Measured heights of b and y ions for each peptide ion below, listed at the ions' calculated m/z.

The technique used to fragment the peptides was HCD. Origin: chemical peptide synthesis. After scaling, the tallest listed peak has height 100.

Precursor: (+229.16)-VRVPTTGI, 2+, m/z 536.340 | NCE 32
(132.102, 40.6) [y1+]
(189.123, 94.2) [y2+]
(290.171, 58.0) [y3+]
(329.239, 20.3) [b1+]
(341.234, 10.1) [b4++]
(391.758, 42.0) [b5++]
(442.282, 55.1) [b6++]
(470.793, 100.0) [b7++]
(485.340, 31.9) [b2+]
(488.271, 62.3) [y5+]
(584.408, 29.0) [b3+]
(587.340, 13.0) [y6+]
(743.441, 15.9) [y7+]
(782.509, 18.8) [b5+]
(883.556, 7.2) [b6+]
(940.578, 13.0) [b7+]

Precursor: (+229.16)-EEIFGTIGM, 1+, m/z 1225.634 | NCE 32
(320.164, 1.0) [y3+]
(359.213, 19.0) [b1+]
(488.255, 94.0) [b2+]
(601.339, 85.0) [b3+]
(625.301, 2.0) [y6+]
(748.408, 66.0) [b4+]
(805.429, 54.0) [b5+]
(906.477, 100.0) [b6+]
(1019.561, 41.0) [b7+]
(1076.583, 25.0) [b8+]

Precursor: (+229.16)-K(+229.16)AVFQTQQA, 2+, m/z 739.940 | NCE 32
(218.114, 21.0) [y2+]
(346.172, 3.0) [y3+]
(447.220, 7.0) [y4+]
(452.805, 32.0) [b4++]
(516.834, 86.0) [b5++]
(567.358, 74.0) [b6++]
(587.428, 25.0) [b1+]
(631.387, 100.0) [b7++]
(658.465, 22.0) [b2+]
(695.416, 56.0) [b8++]
(757.534, 36.0) [b3+]
(904.602, 24.0) [b4+]
(1032.661, 36.0) [b5+]
(1133.708, 15.0) [b6+]
(1261.767, 13.0) [b7+]

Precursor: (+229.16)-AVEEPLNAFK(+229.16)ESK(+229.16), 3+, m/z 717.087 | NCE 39
(301.207, 95.0) [b1+]
(376.276, 33.0) [y1+]
(400.276, 56.0) [b2+]
(463.308, 39.0) [y2+]
(475.308, 5.0) [y4++]
(529.318, 87.0) [b3+]
(548.842, 6.0) [y5++]
(584.361, 7.0) [y6++]
(592.350, 27.0) [y3+]
(641.382, 10.0) [y7++]
(658.361, 100.0) [b4+]
(746.450, 24.0) [y9++]
(755.414, 11.0) [b5+]
(868.498, 16.0) [b6+]
(949.608, 12.0) [y4+]
(982.541, 13.0) [b7+]
(1053.578, 11.0) [b8+]
(1096.677, 12.0) [y5+]
(1167.714, 6.0) [y6+]
(1200.646, 4.0) [b9+]
(1281.757, 5.0) [y7+]
(1491.894, 5.0) [y9+]

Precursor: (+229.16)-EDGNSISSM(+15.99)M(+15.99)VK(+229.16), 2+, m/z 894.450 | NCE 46
(359.213, 49.0) [b1+]
(376.276, 68.0) [y1+]
(474.240, 100.0) [b2+]
(475.344, 30.0) [y2+]
(531.261, 23.0) [b3+]
(622.380, 1.0) [y3+]
(645.304, 60.0) [b4+]
(732.336, 77.0) [b5+]
(845.420, 26.0) [b6+]
(932.452, 20.0) [b7+]
(1019.484, 11.0) [b8+]
(1257.638, 1.0) [y9+]

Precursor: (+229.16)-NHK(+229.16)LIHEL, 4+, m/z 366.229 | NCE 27
(132.102, 13.0) [y1+]
(241.140, 42.0) [b2++]
(280.181, 30.0) [b3+++]
(317.876, 23.0) [b4+++]
(344.213, 33.0) [b1+]
(355.571, 10.0) [b5+++]
(373.568, 2.0) [y7+++]
(398.203, 18.0) [y3+]
(401.257, 29.0) [b6+++]
(419.769, 28.0) [b3++]
(444.271, 19.0) [b7+++]
(476.311, 61.0) [b4++]
(491.318, 10.0) [y6++]
(511.287, 5.0) [y4+]
(532.853, 100.0) [b5++]
(601.382, 6.0) [b6++]
(624.372, 10.0) [y5+]

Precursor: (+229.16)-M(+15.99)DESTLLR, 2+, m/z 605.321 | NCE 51
(175.119, 100.0) [y1+]
(288.203, 10.0) [y2+]
(401.287, 13.0) [y3+]
(492.233, 3.0) [b2+]
(502.335, 10.0) [y4+]
(589.367, 16.0) [y5+]
(621.275, 3.0) [b3+]
(708.307, 2.0) [b4+]
(718.409, 20.0) [y6+]
(833.436, 11.0) [y7+]

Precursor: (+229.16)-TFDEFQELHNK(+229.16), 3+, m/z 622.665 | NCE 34
(314.192, 70.0) [y3++]
(331.218, 5.0) [b1+]
(370.734, 19.0) [y4++]
(376.276, 31.0) [y1+]
(478.286, 3.0) [b2+]
(490.319, 100.0) [y2+]
(572.819, 5.0) [y7++]
(593.313, 32.0) [b3+]
(627.378, 72.0) [y3+]
(637.341, 5.0) [y8++]
(688.838, 6.0) [b9++]
(694.854, 1.0) [y9++]
(722.356, 60.0) [b4+]
(740.462, 16.0) [y4+]
(745.859, 6.0) [b10++]
(768.388, 3.0) [y10++]
(869.424, 24.0) [b5+]
(997.483, 12.0) [b6+]
(1126.525, 25.0) [b7+]
(1239.609, 10.0) [b8+]